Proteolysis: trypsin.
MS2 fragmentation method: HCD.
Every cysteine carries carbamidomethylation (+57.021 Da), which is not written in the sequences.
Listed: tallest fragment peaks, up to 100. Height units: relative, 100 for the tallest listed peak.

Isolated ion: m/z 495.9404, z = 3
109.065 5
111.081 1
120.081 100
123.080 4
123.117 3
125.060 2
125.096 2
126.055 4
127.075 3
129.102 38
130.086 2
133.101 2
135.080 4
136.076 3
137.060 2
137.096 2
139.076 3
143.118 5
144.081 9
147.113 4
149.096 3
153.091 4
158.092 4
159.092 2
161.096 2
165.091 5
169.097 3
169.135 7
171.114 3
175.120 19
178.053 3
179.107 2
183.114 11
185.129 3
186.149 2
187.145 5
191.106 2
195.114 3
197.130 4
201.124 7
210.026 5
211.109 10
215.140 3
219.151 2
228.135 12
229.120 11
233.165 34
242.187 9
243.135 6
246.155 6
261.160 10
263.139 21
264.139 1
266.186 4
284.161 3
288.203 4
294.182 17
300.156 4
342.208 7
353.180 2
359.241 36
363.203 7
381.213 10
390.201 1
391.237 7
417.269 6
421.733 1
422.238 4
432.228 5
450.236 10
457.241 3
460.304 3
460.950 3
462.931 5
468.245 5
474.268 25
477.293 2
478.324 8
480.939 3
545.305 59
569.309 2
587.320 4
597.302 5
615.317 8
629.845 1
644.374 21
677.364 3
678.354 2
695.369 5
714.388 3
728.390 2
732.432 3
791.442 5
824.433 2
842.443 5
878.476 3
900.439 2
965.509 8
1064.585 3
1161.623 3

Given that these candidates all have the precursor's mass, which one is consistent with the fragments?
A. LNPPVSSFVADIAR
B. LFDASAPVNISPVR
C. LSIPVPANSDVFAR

Choose A, LNPPVSSFVADIAR. Counting the matched b and y ions gives 16 for A, 2 for B and 3 for C.

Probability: 0.99
Ion assignments: 175.120 (y1) | 246.155 (y2) | 359.241 (y3) | 474.268 (y4) | 545.305 (y5) | 644.374 (y6) | 791.442 (y7) | 878.476 (y8) | 965.509 (y9) | 1064.585 (y10) | 1161.623 (y11) | 629.845 (y12 2+) | 228.135 (b2) | 422.238 (b4) | 695.369 (b7) | 842.443 (b8) | 158.092 (y1-NH3) | 457.241 (y4-NH3) | 211.109 (b2-NH3) | 677.364 (b7-H2O) | 678.354 (b7-NH3) | 824.433 (b8-H2O) | 143.118 (int(VA-CO)) | 169.135 (int(PV-CO)) | 171.114 (int(VA)) | 185.129 (int(IA)) | 195.114 (int(PP)) | 197.130 (int(PV)) | 201.124 (int(DI-CO)) | 229.120 (int(DI)) | 284.161 (int(PVS)) | 294.182 (int(PPV)) | 300.156 (int(ADI)) | 381.213 (int(PPVS)) | 468.245 (int(PPVSS)) | 615.317 (int(PPVSSF)) | 120.081 (F immonium)